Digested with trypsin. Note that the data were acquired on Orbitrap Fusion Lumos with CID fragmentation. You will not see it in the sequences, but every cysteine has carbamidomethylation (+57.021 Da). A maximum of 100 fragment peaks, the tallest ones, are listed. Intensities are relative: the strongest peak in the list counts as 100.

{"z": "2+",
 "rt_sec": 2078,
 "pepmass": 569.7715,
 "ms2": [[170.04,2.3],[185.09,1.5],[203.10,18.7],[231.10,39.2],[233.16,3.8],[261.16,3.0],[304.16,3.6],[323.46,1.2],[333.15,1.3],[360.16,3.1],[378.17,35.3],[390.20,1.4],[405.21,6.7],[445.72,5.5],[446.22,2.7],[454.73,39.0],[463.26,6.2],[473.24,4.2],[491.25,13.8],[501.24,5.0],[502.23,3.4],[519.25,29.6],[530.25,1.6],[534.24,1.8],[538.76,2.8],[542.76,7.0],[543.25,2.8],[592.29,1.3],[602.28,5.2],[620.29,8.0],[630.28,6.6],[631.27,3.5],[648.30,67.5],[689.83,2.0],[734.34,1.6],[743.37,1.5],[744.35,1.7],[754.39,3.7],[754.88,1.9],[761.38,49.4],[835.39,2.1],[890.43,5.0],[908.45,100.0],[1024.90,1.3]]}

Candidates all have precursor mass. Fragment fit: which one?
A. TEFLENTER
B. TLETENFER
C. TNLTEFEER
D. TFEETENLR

Option: A; peptide: TEFLENTER.

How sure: 99%
Annotated peaks: [(203.10, "a2"), (231.10, "b2"), (233.16, "internal FL-CO"), (261.16, "internal FL"), (304.16, "y2"), (360.16, "b3-H2O"), (378.17, "b3"), (405.21, "y3"), (445.72, "y7-H2O²⁺"), (446.22, "y7-NH3²⁺"), (454.73, "y7²⁺"), (463.26, "a4"), (473.24, "b4-H2O"), (491.25, "b4"), (501.24, "y4-H2O"), (502.23, "y4-NH3"), (519.25, "y4"), (602.28, "b5-H2O"), (620.29, "b5"), (630.28, "y5-H2O"), (631.27, "y5-NH3"), (648.30, "y5"), (734.34, "b6"), (743.37, "y6-H2O"), (744.35, "y6-NH3"), (761.38, "y6"), (890.43, "y7-H2O"), (908.45, "y7")]